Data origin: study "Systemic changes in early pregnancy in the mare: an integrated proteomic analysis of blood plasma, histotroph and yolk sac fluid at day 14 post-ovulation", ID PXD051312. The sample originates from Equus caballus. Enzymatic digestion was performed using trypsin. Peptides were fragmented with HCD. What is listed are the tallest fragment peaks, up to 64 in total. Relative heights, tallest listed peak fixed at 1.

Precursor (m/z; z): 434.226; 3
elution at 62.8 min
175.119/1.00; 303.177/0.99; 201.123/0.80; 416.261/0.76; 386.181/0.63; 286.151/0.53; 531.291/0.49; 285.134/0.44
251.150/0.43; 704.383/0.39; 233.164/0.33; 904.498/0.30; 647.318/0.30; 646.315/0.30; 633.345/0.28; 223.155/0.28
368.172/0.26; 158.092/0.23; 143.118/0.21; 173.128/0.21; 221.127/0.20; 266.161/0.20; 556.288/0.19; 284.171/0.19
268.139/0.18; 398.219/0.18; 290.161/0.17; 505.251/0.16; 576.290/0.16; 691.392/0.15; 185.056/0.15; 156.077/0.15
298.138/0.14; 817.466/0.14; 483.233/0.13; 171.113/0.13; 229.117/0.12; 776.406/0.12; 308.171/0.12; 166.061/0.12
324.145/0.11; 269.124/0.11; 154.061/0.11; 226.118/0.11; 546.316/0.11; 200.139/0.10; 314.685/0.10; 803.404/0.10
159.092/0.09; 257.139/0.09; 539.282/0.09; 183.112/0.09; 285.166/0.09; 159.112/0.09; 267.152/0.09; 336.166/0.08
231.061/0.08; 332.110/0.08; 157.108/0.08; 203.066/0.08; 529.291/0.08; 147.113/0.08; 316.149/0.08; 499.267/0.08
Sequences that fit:
  TFHLGVDDIQR (almost certain)
Mods: none | Molecular formula: C57H89N17O18 | Bonds covered: 8 of 10 | Protein: Matrix metallopeptidase 26 (MMP26, A0A3Q2I1S9) | Location: 237-247 | Protein's organism: Equus caballus | Observed mass: 1299.656 Da
Annotated peaks: y_1 +R at 175.119 | y_2 +Q at 303.177 | y_3 +I at 416.261 | y_4 +D at 531.291 | y_5 +D at 646.315 | b_3 +TFH at 386.181 | b_4 +L at 499.267 | b_5 +G at 556.288 | y_1-H2O at 157.108 | y_1-NH3 at 158.092 | y_2-H2O at 285.166 | y_2-NH3 at 286.151 | y_4-H2O 2+ at 257.139 | b_3-H2O at 368.172 | a_2 at 221.127 | internal HLG at 308.171 | internal FHL at 398.219
Further peaks fit a co-eluting peptide: VADISLASWGRK/3 at m/z 434.91, with y_1 at 147.113 | b_2 at 171.113 | y_4 at 546.316 | y_5 at 633.345 | y_6 at 704.383 | y_7 at 817.466 | y_8 at 904.498